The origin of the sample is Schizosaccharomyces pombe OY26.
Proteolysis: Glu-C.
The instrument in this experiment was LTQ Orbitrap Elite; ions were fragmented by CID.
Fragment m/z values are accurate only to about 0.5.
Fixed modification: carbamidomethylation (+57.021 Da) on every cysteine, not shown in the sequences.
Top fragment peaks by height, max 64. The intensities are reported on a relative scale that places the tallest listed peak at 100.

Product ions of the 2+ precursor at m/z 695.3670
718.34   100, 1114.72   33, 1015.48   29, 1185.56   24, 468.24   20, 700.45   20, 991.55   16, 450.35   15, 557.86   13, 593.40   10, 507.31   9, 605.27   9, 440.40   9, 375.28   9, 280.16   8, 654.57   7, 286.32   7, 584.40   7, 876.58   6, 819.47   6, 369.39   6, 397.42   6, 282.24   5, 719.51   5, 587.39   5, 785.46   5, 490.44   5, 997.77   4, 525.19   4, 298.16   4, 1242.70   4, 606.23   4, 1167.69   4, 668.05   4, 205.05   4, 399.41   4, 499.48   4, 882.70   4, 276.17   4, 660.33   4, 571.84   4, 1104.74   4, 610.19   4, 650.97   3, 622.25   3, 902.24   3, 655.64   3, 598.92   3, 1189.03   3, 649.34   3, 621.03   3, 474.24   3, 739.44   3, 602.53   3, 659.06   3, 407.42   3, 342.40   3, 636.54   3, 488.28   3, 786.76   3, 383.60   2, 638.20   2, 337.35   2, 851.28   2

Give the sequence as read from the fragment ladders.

The precursor appears at m/z 695.3670 with charge 2+; its neutral mass is 1388.719 Da.

Beginning at water plus a proton (19.018), read the y ions from the C-terminus:
y? 205.05: +186.03 = maybe W, or A + D, or E + G, or S + V; order not shown
y? 276.17: +71.12 = A
y? 375.28: +99.11 = V
y? 488.28: +113.00 = L/I
y? 819.47: +331.19 = an open gap
y? 876.58: +57.11 = G
y? 991.55: +114.97 = D
y? 1104.74: +113.19 = L/I
Step from the last y ion to MH+: 284.99 = maybe E + R, or V + W; order not shown

b series | from N-terminus | start H+ (1.007):
b? 286.32: +285.31 = maybe E + R, or V + W; order not shown
b? 399.41: +113.09 = L/I
b? 718.34: +318.93 = maybe R + Y; order not shown
b? 1015.48: +297.14 = maybe C(+57.02) + H; order not shown
b? 1114.72: +99.24 = V
b? 1185.56: +70.84 = A
b? 1242.70: +57.14 = G
From the last b ion to the whole peptide (MH+ - H2O): 129.02 = E

b 718.34 plus y 819.47 differs from the neutral mass plus two protons by 147.08 = F
b 718.34 plus y 488.28 differs from the neutral mass plus two protons by 184.11 = maybe A + L/I, or P + S; order not shown

What the steps support is <gap 285.31>LDGF<gap 184.11>LVAGE; they leave the rest open. Each L may be isoleucine.

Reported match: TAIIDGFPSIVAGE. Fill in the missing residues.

285.31: TAI, 285.169 by calculation
184.11: PS, 184.085 by calculation
Peptide mass: 1388.719 Da (calculated).

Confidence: 0.99
Matched peaks:
y2	205.05
y3	276.17
b3	286.32
y4	375.28
b4	399.41
y5	488.28
b7-H2O	700.45
b7	718.34
b7 M+1	719.51
y8	819.47
y9	876.58
y10	991.55
b10	1015.48
y11	1104.74
b11	1114.72
b12-H2O	1167.69
b12	1185.56
b13	1242.70